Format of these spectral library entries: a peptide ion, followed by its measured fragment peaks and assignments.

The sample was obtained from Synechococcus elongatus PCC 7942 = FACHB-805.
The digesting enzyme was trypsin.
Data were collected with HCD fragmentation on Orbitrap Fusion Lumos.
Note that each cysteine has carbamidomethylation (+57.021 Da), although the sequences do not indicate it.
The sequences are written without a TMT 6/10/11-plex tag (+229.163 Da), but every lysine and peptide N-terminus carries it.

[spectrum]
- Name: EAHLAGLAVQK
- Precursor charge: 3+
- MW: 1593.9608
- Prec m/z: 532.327
M/Z Intensity label
110.071 1.00 imm H
112.087 0.12
115.087 0.10
116.071 0.15
120.081 0.58
136.076 0.42
141.102 0.07
143.118 0.18 internal GL-CO
148.061 0.12
158.093 0.13
169.097 0.07
171.077 0.07
171.113 0.10 internal GL
173.129 0.08
175.119 0.47
197.129 0.07
201.087 0.10
201.124 0.11
230.171 0.92 tag ion
242.150 0.12 internal LAG
248.181 0.07
270.161 0.32
284.158 0.70 b3++
288.204 0.10
304.162 0.07
326.703 0.11
340.701 0.28 b4++
343.255 0.14
345.197 0.08
359.214 0.08 b1
376.219 0.24 b5++
376.276 0.97 y1
404.730 0.74 b6++
414.292 0.08
430.251 0.26 b2
430.287 0.15
447.275 0.18
461.273 0.10 b7++
473.329 0.07
487.308 0.39 y2-NH3
503.339 0.08
504.335 0.97 y2
529.319 0.81
539.312 0.09 a3
556.297 0.08
567.310 0.65 b3
587.373 0.14
603.403 0.31 y3
607.329 0.08
628.388 0.41
637.360 0.08
638.379 0.09
651.370 0.09
674.443 0.27 y4
680.395 0.07 b4
687.913 0.07
721.374 0.07
757.432 0.29
808.450 0.10 b6
825.383 0.08
826.449 0.10
844.473 0.11
844.531 0.10
904.528 0.09
How sure: 0.99

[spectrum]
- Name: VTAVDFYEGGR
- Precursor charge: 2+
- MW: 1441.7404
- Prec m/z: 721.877
M/Z Intensity label
112.087 0.08 imm R-NH3
115.087 0.05
116.071 0.07
120.081 0.28 imm F
136.076 0.36 imm Y
142.736 0.03
142.846 0.04
158.093 0.18 y1-NH3
172.108 0.03
173.092 0.06 internal TA
175.119 0.25 y1
175.157 0.04
188.160 0.08
215.114 0.09 y2-NH3
229.167 0.04
230.171 1.00 tag ion
232.141 0.05 y2
247.140 0.03
272.136 0.17 y3-NH3
283.144 0.04 internal FY-CO
289.162 0.45 y3
293.113 0.05 internal YE
301.244 0.45 a1
311.140 0.03 internal FY
329.239 0.47 b1
386.260 0.04
387.188 0.05 internal TAVD
401.178 0.08 y4-NH3
402.292 0.03 a2
418.205 0.07 y4
430.287 0.19 b2
473.328 0.05 a3
501.324 0.26 b3
564.241 0.06 y5-NH3
572.399 0.03 a4
581.269 0.07 y5
600.392 0.15 b4
643.435 0.04
643.889 0.03
699.865 0.06
700.365 0.06
711.311 0.03 y6-NH3
712.874 0.08 prec-H2O++
714.416 0.04
715.419 0.87 b5
728.337 0.84 y6
826.339 0.03 y7-NH3
834.493 0.05 a6
843.363 0.13 y7
862.488 0.33 b6
942.432 0.09 y8
997.558 0.04 a7
1013.470 0.16 y9
1025.550 0.11 b7
1070.489 0.03
1114.517 0.54 y10
1154.593 0.10 b8
1211.611 0.04 b9
1213.585 0.15
1266.605 0.03
1267.603 0.07
1268.604 0.08
1284.623 0.70
1285.625 0.95
How sure: 0.99

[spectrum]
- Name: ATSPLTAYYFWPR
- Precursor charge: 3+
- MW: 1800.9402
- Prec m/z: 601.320
M/Z Intensity label
110.071 0.24
112.087 0.06 imm R-NH3
120.081 0.20 imm F
133.043 0.14
136.076 0.34 imm Y
158.092 0.08 y1-NH3
159.092 0.07 imm W
169.097 0.08
175.119 0.31 y1
183.149 0.06
185.092 1.00
217.134 0.11
230.170 0.56 tag ion
255.145 0.12 y2-NH3
257.171 0.06
272.172 0.08 y2
301.208 0.07 b1
301.244 0.05
305.710 0.11
313.139 0.05
315.259 0.05
328.166 0.11
329.239 0.11
343.254 0.10
376.276 0.26
398.227 0.08
400.275 0.07
400.739 0.05
403.724 0.05
428.307 0.18
458.253 0.06 y3
459.268 0.06
471.274 0.08 b3-H2O
471.310 0.06
487.271 0.08
489.287 0.33 b3
499.345 0.11
501.321 0.07
513.332 0.09
541.391 0.27
572.362 0.12
605.317 0.09 y4
610.411 0.20
626.419 0.06
643.434 0.13
673.426 0.07
681.451 0.06
699.424 0.11 b5
701.422 0.31
705.414 0.08
706.391 0.05
744.463 0.09
768.383 0.15 y5
772.459 0.53
800.469 0.05 b6
820.914 0.05
821.408 0.10
823.985 0.08
824.473 0.06
853.464 0.07
931.444 0.07 y6
988.581 0.06
1002.485 0.06 y7
1016.578 0.08
How sure: 0.99